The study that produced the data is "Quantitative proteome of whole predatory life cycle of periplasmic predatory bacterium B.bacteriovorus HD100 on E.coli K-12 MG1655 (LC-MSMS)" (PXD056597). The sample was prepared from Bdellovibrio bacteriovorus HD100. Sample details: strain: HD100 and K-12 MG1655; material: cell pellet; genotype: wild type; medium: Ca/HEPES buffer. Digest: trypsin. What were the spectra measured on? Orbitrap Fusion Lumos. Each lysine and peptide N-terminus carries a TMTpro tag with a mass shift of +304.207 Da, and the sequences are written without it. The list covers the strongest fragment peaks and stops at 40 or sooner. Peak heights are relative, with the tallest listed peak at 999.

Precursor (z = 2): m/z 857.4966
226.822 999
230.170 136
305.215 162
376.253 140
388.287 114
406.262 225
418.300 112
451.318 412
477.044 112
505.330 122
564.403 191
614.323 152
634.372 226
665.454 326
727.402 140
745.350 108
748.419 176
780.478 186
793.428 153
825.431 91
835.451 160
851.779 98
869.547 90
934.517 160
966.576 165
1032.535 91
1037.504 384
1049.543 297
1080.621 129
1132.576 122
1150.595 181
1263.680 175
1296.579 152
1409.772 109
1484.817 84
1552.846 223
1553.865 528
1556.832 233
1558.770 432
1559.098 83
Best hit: TVENSVDTLK
Assignment confidence: 0.99
Formula: C62[13C]14H130N14[15N]4O25 | Theoretical neutral mass: 1712.9806 Da | Precursor mass error: -1.1 ppm | Explained intensity: 42% | Cleavages seen: 9 of 9 | Protein match: Glutamyl-tRNA(Gln) amidotransferase subunit A (gatA, Q6MRL7) | Protein positions: 278-287 | Precursor neutral mass: 1712.979 Da
Peak assignments: 451.318 y1 | 665.454 y3 | 1049.543 b7 | 634.372 b3 | 406.262 b1 | 564.403 y2 | 780.478 y4 | 1150.595 b8 | 748.419 b4 | 1263.680 b9 | 966.576 y6 | 305.215 whole tag | 835.451 b5 | 934.517 b6 | 1080.621 y7 | 505.330 b2 | 1132.576 b8-18